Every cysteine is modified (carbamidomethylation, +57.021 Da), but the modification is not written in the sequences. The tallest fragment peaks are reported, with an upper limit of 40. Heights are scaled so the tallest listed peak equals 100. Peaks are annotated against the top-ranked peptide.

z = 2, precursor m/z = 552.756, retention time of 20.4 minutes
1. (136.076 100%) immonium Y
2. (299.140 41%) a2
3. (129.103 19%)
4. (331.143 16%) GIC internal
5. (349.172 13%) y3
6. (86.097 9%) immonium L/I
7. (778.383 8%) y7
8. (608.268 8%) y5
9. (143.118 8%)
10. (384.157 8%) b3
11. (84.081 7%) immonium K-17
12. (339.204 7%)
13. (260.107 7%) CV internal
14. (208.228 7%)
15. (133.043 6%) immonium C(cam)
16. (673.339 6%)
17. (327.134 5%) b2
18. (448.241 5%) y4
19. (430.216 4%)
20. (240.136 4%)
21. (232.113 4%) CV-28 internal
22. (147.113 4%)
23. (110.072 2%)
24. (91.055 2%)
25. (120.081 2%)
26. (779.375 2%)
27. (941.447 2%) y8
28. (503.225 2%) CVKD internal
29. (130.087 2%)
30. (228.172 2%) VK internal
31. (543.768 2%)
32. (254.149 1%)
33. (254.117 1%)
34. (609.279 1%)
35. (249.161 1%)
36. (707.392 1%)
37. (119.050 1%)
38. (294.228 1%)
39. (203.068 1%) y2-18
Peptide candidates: {"YYGICVKDS": "almost certain, 99%"}
Modifications: only the fixed ones | Elemental formula: C49H73N11O16S | Theoretical neutral mass: 1103.4957 Da | Share of listed intensity explained: 75% | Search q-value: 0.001 | From protein: Prolyl hydroxylase EGLN2 (EGLN2, Q96KS0) | Organism: Homo sapiens | Order not fixed by the main ion series: K7-S9

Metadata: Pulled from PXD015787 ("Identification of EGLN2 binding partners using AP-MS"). The sample comes from Homo sapiens. Sample conditions: material: cell lysate GST pull-down; extract: GST affinity purification, tryptic peptides. Protein cleavage by trypsin. Measured on Q Exactive (HCD).